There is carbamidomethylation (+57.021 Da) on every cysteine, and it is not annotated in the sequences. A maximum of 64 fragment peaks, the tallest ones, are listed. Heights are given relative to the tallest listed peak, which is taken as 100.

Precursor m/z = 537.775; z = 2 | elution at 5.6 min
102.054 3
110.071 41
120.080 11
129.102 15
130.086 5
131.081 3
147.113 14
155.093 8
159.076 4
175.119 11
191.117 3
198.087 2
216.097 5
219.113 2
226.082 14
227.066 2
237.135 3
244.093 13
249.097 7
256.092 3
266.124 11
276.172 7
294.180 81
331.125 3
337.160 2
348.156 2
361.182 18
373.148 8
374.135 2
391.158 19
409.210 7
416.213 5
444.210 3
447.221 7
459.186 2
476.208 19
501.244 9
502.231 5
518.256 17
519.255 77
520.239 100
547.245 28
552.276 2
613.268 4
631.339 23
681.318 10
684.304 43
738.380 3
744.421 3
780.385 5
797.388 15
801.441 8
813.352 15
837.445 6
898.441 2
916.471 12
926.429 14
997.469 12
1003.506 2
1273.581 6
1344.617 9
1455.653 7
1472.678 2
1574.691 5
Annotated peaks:
102.054	a1+
129.102	y1-H2O+
130.086	y1-NH3+
147.113	y1+
216.097	a2+
226.082	b2-H2O+
227.066	b2-NH3+
244.093	b2+
331.125	b3+
416.213	a4+
444.210	b4+
518.256	y4+
631.339	y5+
744.421	y6+
First choice: ENSLLNQEK - 90%
Calculated monoisotopic mass: 1073.5353 Da | Share of listed intensity explained: 15% | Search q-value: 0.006

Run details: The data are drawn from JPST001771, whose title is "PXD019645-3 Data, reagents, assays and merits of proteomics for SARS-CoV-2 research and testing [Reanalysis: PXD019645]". Sample conditions: material: cells. Enzyme: trypsin. Spectra were acquired on Orbitrap Fusion Lumos.